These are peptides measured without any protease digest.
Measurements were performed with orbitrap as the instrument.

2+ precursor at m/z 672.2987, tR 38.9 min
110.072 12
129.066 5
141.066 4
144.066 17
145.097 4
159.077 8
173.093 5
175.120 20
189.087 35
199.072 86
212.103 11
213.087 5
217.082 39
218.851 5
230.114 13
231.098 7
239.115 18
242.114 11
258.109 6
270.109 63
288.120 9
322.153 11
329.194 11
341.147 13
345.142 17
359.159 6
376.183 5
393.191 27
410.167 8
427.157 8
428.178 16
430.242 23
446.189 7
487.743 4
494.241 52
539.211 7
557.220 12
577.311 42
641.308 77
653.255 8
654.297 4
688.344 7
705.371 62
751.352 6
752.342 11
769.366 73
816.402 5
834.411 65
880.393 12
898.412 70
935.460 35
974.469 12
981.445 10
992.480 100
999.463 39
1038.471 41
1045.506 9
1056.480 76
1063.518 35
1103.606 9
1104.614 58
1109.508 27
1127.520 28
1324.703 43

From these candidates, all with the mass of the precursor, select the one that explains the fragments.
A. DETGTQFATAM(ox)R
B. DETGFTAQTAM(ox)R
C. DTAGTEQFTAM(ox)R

C, i.e. DTAGTEQFTAM(ox)R. Count the b and y ions that match: 4 for A, 4 for B and 14 for C.

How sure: confident
Assigned peaks: 175.120 y1 +R, 322.153 y2 +M(ox), 393.191 y3 +A, 494.241 y4 +T, 641.308 y5 +F, 769.366 y6 +Q, 898.412 y7 +E, 999.463 y8 +T, 1056.480 y9 +G, 1127.520 y10 +A, 217.082 b2 +DT, 288.120 b3 +A, 345.142 b4 +G, 446.189 b5 +T, 329.194 y3-CH4SO, 430.242 y4-CH4SO, 577.311 y5-CH4SO, 705.371 y6-CH4SO, 751.352 y6-H2O, 752.342 y6-NH3, 376.183 y6-H2O++, 834.411 y7-CH4SO, 880.393 y7-H2O, 935.460 y8-CH4SO, 981.445 y8-H2O, 992.480 y9-CH4SO, 1038.471 y9-H2O, 1063.518 y10-CH4SO, 1109.508 y10-H2O, 199.072 b2-H2O, 270.109 b3-H2O, 428.178 b5-H2O, 557.220 b6-H2O, 189.087 a2, 129.066 AG internal, 141.066 GT-H2O internal, 145.097 TA-CO internal, 159.077 GT internal, 173.093 TA internal, 212.103 TAG-H2O internal, 213.087 TE-H2O internal, 230.114 TAG internal, 231.098 TE internal, 258.109 EQ internal, 341.147 TEQ-H2O internal, 359.159 TEQ internal